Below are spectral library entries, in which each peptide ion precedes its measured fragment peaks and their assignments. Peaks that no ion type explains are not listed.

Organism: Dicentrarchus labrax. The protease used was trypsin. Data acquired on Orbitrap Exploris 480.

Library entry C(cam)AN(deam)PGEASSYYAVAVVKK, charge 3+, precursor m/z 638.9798
* 129.10  640 y1-18
* 130.09  180 y1-17
* 136.08  999 imm Y
* 143.12  47 internal AV-28
* 147.11  268 y1
* 155.08  126 internal PG
* 171.11  47 internal AV
* 228.17  123 internal VK
* 232.08  63 b2
* 270.18  44 internal VAV
* 275.21  224 y2
* 284.12  273 internal AN(deam)P
* 329.09  56 b3-18
* 341.22  59 internal AVAV
* 347.10  201 b3
* 355.16  176 internal PGEA
* 374.28  149 y3
* 442.19  88 internal PGEAS
* 473.34  128 y4
* 523.62  96 y15(3+)
* 544.38  308 y5
* 607.84  73 y11(2+)
* 630.22  59 b6
* 643.46  235 y6
* 714.49  361 y7
* 736.39  110 y14(2+)
* 775.92  76 y15-18(2+)
* 784.92  572 y15(2+)
* 842.44  42 y16(2+)
* 877.55  336 y8
* 1040.62  124 y9
* 1127.64  168 y10
* 1214.68  209 y11
* 1285.71  105 y12
* 1286.72  106 y12 M+1
* 1471.79  77 y14
Posterior probability: 98%

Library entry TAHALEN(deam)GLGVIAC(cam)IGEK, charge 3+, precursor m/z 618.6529
* 129.10  748 y1-18
* 130.09  216 y1-17
* 133.04  165 imm C(cam)
* 147.11  469 y1
* 310.15  114 b3
* 333.18  236 y3
* 345.16  109 internal IAC(cam)
* 381.19  135 b4
* 395.71  120 y7(2+)
* 494.27  134 b5
* 606.29  316 y5
* 623.32  254 b6
* 677.33  999 y6
* 777.35  120 b8-18
* 790.41  987 y7
* 795.36  530 b8
* 889.48  103 y8
* 908.44  218 b9
* 946.51  256 y9
* 965.48  786 b10
* 1064.53  262 b11
Posterior probability: 95%